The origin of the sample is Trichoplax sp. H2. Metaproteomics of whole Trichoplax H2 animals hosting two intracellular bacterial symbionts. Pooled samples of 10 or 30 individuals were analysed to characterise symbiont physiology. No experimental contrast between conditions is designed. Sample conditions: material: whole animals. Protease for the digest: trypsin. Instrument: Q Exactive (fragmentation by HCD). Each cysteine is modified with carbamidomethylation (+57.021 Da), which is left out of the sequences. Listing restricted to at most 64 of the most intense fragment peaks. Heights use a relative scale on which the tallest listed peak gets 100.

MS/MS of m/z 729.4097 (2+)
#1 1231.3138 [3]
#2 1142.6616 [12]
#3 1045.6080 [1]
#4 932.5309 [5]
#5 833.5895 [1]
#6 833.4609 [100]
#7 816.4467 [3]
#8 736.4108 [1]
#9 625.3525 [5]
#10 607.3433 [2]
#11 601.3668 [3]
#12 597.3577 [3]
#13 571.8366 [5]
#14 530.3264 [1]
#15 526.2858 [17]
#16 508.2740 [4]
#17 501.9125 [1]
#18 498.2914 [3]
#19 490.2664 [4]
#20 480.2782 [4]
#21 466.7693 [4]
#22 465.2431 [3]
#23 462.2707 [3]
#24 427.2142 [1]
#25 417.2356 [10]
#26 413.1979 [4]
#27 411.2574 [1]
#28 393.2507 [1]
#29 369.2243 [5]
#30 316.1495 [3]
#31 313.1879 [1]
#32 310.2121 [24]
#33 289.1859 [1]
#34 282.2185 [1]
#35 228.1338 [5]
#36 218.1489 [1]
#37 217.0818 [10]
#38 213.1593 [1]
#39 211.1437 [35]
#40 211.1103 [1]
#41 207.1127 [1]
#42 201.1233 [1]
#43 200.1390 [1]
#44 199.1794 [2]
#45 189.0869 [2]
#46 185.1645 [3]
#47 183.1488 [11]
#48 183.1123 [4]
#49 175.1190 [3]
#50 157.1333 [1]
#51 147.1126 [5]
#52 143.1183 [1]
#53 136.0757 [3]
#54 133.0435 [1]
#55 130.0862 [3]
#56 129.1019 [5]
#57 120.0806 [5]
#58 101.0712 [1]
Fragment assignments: 175.1190 y1 +R; 369.2243 y3 +PP; 736.4108 y8; 833.4609 y9 +P; 417.2356 y9(2+); 932.5309 y10 +V; 466.7693 y10(2+); 1045.6080 y11 +L; 1142.6616 y12 +P; 571.8366 y12(2+); 217.0818 b2 +TD; 316.1495 b3 +V; 413.1979 b4 +P; 526.2858 b5 +L; 625.3525 b6 +V; 508.2740 b5-18; 607.3433 b6-18; 189.0869 a2; 498.2914 a5; 597.3577 a6; 183.1488 PL-28 internal; 185.1645 LV-28 internal; 211.1437 PL internal; 213.1593 LV internal; 310.2121 VPL internal; 465.2431 PGPAAA internal
Top candidate: TDVPLVPGPAAAPPR, 0.99
Mods: none
Chemical formula: C66H108N18O19
Error: +0.7 ppm
Matched intensity: 79%
Cleavages seen: 8 of 14
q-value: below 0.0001
Source protein: VHS domain-containing protein (TRIADDRAFT_52898, B3RMR6)
Neutral mass: 1456.805 Da
Stretches of unproven order: T1-D2, G8-A12